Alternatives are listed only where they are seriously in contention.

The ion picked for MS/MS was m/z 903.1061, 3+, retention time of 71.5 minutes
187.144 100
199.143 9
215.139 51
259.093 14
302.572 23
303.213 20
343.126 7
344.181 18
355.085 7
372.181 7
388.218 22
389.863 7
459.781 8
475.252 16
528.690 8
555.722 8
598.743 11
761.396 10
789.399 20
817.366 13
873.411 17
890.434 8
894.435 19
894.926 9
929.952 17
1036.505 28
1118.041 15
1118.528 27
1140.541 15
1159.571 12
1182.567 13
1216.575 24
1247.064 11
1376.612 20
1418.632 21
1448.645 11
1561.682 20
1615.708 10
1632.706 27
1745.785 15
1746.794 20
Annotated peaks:
ion	m/z
y(2) +RK	303.213
y(6)	789.399
y(9) +PC(+57.02)I	1159.571
y(10) +G	1216.575
y(11) +C(+57.02)	1376.612
y(13) +NA	1561.682
y(14) +A	1632.706
y(15)++ +L	873.411
y(16)++ +I	929.952
y(19)++ +GGV	1036.505
y(20)++ +Y	1118.041
y(21)++ +E	1182.567
y(22)++ +E	1247.064
b(2) +TL	215.139
b(3) +E	344.181
y(14)-NH3	1615.708
a(2)	187.144
EE internal	259.093
Best match: TLEEYGGVILANAC(+57.02)GPC(+57.02)IGQWDRK 99%
PTMs: carbamidomethylation on C14 and carbamidomethylation on C17 | Theoretical neutral mass: 2706.2894 Da | Explained intensity: 59% | Protein: Aconitate hydratase, mitochondrial (ASPBRDRAFT_40905, A0A1L9UNG2) | Protein positions: 416-439 | Precursor neutral mass: 2706.296 Da | Order not shown by the fragments: T1-L2, G6-V8, N12-A13, P16-I18, G19-D22, R23-K24

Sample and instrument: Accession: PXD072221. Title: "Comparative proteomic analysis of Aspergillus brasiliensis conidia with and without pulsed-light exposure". Organism of origin: Aspergillus brasiliensis CBS 101740. Sample conditions: strain: CBS 101740; material: conidia; treatment: pulsed light; dose: 1.24 J/cm2. The peptides come from proteins digested with trypsin. Instrument for these spectra: Q Exactive HF.